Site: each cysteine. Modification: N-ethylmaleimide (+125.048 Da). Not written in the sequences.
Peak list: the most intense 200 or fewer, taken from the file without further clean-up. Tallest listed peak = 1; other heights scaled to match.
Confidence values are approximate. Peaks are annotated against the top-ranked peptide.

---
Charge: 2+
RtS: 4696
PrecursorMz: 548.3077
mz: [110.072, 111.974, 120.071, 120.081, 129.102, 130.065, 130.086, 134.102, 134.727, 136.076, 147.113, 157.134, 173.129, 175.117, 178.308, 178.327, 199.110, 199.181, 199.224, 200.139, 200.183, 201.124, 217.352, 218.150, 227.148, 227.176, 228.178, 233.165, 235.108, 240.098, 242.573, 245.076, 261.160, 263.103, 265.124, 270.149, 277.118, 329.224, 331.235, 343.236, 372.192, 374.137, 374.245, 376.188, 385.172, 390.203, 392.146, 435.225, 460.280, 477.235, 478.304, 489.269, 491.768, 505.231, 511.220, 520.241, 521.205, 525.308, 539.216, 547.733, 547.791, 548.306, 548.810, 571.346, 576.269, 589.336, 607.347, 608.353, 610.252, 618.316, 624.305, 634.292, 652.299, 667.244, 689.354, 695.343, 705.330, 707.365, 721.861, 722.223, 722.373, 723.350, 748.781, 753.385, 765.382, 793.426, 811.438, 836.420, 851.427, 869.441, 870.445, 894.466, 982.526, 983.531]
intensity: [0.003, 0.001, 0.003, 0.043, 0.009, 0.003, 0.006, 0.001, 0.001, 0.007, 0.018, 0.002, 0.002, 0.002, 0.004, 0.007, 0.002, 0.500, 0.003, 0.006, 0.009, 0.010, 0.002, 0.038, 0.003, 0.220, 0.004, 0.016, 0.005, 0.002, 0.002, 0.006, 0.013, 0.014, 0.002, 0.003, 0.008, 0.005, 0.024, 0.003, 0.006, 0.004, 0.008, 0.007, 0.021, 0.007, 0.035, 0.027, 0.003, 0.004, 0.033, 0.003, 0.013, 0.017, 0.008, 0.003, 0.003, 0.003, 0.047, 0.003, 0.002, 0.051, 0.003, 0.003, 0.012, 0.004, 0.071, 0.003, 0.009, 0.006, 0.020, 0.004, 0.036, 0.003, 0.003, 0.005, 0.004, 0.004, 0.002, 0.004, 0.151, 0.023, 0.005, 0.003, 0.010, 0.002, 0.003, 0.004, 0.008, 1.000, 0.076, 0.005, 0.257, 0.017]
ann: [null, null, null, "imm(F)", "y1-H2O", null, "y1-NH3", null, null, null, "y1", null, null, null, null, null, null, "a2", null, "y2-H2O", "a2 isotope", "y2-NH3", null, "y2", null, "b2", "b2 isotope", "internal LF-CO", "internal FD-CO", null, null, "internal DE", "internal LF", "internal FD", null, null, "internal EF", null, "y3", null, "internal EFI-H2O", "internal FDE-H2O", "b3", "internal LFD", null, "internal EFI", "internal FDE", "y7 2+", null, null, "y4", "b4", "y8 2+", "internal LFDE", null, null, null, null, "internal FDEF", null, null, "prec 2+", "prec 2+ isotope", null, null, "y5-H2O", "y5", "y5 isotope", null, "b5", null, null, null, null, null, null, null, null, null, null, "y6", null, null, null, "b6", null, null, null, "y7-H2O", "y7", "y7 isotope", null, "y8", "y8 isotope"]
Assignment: ILFDEFIAK
Confidence in the match: 99%
Not ruled out: none
Modified residues: none
Elemental formula: C54H82N10O14
Precursor mass error: -0.3 ppm
Bond coverage: 8 of 8

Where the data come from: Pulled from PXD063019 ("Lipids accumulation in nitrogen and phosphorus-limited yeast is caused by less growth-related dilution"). The study's record names Yarrowia lipolytica and Rhodotorula toruloides. Sample conditions: strain: IFO0880; material: cells; method: label-free data-dependent acquisition, Orbitrap Fusion Lumos. The proteins had been digested by trypsin. Fragmentation method: HCD.